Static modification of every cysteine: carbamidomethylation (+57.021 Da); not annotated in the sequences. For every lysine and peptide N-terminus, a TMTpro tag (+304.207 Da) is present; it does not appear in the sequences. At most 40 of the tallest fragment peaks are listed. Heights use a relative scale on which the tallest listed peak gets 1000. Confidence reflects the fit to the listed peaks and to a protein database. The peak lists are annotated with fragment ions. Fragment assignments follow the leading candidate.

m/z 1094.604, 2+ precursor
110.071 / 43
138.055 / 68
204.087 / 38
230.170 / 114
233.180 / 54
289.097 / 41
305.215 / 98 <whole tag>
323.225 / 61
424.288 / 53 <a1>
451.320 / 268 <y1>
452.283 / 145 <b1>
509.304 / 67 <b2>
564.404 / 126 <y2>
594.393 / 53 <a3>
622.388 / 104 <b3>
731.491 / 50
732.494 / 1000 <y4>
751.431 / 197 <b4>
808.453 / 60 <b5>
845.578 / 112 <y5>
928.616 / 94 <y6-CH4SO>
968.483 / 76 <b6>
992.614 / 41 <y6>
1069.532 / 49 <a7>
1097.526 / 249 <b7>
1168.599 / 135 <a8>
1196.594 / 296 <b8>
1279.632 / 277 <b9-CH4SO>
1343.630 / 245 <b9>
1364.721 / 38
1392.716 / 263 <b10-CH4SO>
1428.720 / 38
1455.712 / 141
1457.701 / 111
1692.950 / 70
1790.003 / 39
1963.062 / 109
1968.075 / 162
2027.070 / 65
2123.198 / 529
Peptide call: FGLEGCEVM[Oxidation]IPALK
ID confidence: 0.99
Modified residues: oxidation on M9; Explained intensity: 69%; Cleavages seen: 12 of 13; Protein: 2-oxoglutarate dehydrogenase-like, mitochondrial (Ogdhl, D3ZQD3); Stretches of unproven order: P11-A12

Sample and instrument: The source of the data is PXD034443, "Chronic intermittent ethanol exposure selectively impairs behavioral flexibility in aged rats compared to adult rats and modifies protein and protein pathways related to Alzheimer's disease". Organism of origin: Rattus norvegicus. The sample: material: hippocampus; time: young adult (8 weeks old at start); tmt mix: ethanol gavage and water gavage rats; fraction: 9. Digestion was done with trypsin. Instrument | Q Exactive HF.